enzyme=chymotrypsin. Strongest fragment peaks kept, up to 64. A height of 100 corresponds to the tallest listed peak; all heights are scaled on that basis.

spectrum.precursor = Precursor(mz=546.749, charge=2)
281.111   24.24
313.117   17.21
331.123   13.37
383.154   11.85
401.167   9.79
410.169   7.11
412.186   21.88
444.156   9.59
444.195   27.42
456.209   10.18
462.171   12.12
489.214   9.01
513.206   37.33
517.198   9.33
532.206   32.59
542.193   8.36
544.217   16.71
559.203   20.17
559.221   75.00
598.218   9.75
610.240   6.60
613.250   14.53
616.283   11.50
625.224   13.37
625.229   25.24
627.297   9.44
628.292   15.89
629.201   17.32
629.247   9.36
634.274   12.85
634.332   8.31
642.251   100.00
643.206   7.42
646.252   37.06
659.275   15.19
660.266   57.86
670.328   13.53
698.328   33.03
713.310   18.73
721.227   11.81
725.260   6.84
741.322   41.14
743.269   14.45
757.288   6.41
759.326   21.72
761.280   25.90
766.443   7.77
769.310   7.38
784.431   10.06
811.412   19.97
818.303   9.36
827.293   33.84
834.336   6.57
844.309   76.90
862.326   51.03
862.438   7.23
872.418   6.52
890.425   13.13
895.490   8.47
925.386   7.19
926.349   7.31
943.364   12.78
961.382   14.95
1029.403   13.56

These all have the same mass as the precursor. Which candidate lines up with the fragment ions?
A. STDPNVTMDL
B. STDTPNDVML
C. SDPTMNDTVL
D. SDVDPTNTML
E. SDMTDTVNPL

Answer: C
How many b and y ions match? 2 for A, 1 for B, 7 for C, 2 for D and 2 for E.

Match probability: 0.99
Identified fragments:
internal NDT-H2O	313.12
internal NDT	331.12
b4-H2O	383.15
b4	401.17
internal PTMN	444.20
b5	532.21
internal PTMND	559.22
b6	646.25
internal PTMNDT	660.27
b7-H2O	743.27
b7	761.28
a8	834.34
b8-H2O	844.31
b8	862.33
y8-H2O	872.42
y8	890.43
b9	961.38